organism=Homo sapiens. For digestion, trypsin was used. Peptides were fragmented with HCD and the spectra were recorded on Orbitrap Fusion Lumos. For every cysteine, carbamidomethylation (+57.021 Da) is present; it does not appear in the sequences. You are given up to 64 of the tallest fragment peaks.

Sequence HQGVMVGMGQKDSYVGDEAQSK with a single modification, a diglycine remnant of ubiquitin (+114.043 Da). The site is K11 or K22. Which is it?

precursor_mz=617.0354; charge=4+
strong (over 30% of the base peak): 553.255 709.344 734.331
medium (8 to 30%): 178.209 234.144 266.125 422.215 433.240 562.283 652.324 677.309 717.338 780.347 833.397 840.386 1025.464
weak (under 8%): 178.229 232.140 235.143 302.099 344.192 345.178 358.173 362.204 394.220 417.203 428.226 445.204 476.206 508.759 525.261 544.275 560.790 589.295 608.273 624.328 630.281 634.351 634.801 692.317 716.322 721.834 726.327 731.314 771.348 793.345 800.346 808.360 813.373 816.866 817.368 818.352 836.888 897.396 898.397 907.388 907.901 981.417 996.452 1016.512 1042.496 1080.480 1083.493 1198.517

The site is K11, and the peptide is written HQGVMVGMGQK[GG]DSYVGDEAQSK. The ion evidence from y5 at 562.283, y7 at 734.331 and y8 at 833.397 matches a modified K11 and not a modification on K22.

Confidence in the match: very strong
Fragment assignments: y2 = 234.144, y3 = 362.204, y4 = 433.240, y5 = 562.283, y6 = 677.309, y7 = 734.331, y8 = 833.397, y8²⁺ = 417.203, y10 = 1083.493, y11 = 1198.517, y14²⁺ = 813.373, b2 = 266.125, b4 = 422.215, b5 = 553.255, b6 = 652.324, b7 = 709.344, b8 = 840.386, b10 = 1025.464, b14²⁺ = 816.866, y3-H2O = 344.192, y3-NH3 = 345.178, y5-H2O = 544.275, y7-H2O = 716.322, y16-H2O²⁺ = 898.397, b7-NH3 = 692.317, b13-H2O²⁺ = 726.327, b14-NH3²⁺ = 808.360, a4 = 394.220, a5 = 525.261, a6 = 624.328, int GDE = 302.099, int K[GG]D = 358.173, int GQK[GG] = 428.226, int K[GG]DS = 445.204, b14²⁺ iso1 = 817.368